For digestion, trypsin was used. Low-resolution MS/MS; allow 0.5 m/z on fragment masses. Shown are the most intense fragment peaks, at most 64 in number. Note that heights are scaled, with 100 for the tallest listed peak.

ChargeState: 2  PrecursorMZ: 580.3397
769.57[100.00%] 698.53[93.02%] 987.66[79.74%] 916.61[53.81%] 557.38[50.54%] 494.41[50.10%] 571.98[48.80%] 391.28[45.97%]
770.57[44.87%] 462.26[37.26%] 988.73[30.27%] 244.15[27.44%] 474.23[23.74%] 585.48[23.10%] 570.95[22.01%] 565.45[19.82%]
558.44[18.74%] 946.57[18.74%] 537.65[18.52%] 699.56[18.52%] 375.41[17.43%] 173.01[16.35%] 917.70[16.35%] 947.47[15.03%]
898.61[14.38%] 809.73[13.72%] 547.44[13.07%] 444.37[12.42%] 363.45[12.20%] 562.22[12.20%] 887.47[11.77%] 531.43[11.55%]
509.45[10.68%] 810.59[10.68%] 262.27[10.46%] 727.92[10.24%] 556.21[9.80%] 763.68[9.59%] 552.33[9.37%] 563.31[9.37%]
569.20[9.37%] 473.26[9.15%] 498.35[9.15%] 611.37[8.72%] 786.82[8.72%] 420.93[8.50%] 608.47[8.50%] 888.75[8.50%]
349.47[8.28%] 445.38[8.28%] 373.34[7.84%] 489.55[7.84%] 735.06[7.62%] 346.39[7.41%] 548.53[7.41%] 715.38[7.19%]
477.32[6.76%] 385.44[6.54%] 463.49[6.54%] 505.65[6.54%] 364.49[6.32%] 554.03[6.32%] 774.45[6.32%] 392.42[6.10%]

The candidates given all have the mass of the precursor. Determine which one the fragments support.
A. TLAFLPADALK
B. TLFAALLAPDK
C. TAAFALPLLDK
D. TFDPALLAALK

Candidate C: TAAFALPLLDK.

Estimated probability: 0.99
Assignments: [(262.27, "y2"), (375.41, "y3"), (585.48, "y5"), (698.53, "y6"), (769.57, "y7"), (385.44, "y7^2"), (916.61, "y8"), (987.66, "y9"), (494.41, "y9^2"), (244.15, "b3"), (391.28, "b4"), (462.26, "b5"), (898.61, "b9"), (373.34, "b4-H2O"), (444.37, "b5-H2O"), (557.38, "b6-H2O"), (547.44, "a6"), (392.42, "b4 13C"), (558.44, "b6-H2O 13C"), (699.56, "y6 13C"), (770.57, "y7 13C"), (917.70, "y8 13C"), (988.73, "y9 13C")]